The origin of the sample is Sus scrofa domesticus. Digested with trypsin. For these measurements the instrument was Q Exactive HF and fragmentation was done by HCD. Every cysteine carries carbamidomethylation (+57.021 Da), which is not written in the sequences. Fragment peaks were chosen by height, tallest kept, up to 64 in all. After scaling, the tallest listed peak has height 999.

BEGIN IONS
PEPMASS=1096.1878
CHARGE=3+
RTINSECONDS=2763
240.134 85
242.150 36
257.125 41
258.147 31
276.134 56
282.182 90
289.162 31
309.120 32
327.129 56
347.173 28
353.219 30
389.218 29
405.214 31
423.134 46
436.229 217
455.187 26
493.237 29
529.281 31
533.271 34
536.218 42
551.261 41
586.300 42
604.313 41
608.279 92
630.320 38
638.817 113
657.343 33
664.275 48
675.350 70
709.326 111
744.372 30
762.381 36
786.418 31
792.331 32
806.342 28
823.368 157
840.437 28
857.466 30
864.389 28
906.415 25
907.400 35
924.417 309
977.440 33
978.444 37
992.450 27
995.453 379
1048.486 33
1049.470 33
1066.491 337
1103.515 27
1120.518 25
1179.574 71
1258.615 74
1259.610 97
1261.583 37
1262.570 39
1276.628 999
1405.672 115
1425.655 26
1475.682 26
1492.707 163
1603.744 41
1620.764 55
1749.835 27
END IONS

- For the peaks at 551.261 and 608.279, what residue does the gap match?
  That is a gap of 57.018, so it matches glycine (G) (residue mass 57.021).

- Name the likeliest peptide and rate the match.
  #1 GSLFQAASLQDCFLQQSEPLAATNTGDFNR (very high, 99%)

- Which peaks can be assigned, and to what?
  b3-H2O (240.134), internal-LQ (242.150), internal-QQ (257.125), b3 (258.147), y4++ (276.134), internal-PLA (282.182), y2 (289.162), internal-FQA (347.173), internal-PLAA (353.219), internal-LFQ (389.218), b4 (405.214), internal-DCF (423.134), y3 (436.229), b5 (533.271), internal-DCFL (536.218), y4 (551.261), b6-H2O (586.300), b6 (604.313), y5 (608.279), y12++ (638.817), b7-H2O (657.343), b7 (675.350), y6 (709.326), b8-H2O (744.372), b8 (762.381), y7-NH3 (806.342), y7 (823.368), y8-H2O (906.415), y8-NH3 (907.400), y8 (924.417), y9-H2O (977.440), y9-H2O isotope (978.444), y9 (995.453), y10-H2O (1048.486), y10-NH3 (1049.470), y10 (1066.491), y11 (1179.574), y12-H2O (1258.615), y12-NH3 (1259.610), y12 (1276.628), y13 (1405.672), b13 (1425.655), y14-NH3 (1475.682), y14 (1492.707), y15-NH3 (1603.744), y15 (1620.764)